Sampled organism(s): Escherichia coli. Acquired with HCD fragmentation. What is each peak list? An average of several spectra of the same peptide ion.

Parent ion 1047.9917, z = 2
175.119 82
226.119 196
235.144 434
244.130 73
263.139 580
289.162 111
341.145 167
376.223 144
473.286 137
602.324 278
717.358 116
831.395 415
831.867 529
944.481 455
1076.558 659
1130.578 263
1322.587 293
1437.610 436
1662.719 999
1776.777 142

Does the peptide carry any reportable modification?
Yes. Mods: dioxidation on C8.

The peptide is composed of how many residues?
It contains 18 residues.

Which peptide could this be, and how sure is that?
VYLNPQDC[Dioxidation]SVINDEALNR
Estimated probability: 99%

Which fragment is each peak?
{"175.119": "y1", "226.119": "PQ internal", "235.144": "a2", "263.139": "b2", "289.162": "y2", "341.145": "PQD internal", "376.223": "b3", "473.286": "y4", "602.324": "y5", "717.358": "y6", "831.395": "y7", "944.481": "y8", "1130.578": "y10"}

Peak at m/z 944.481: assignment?
Peak m/z 944.481 -> y8: the last 8 residues (INDEALNR), charge 1+.

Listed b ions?
b2 and b3.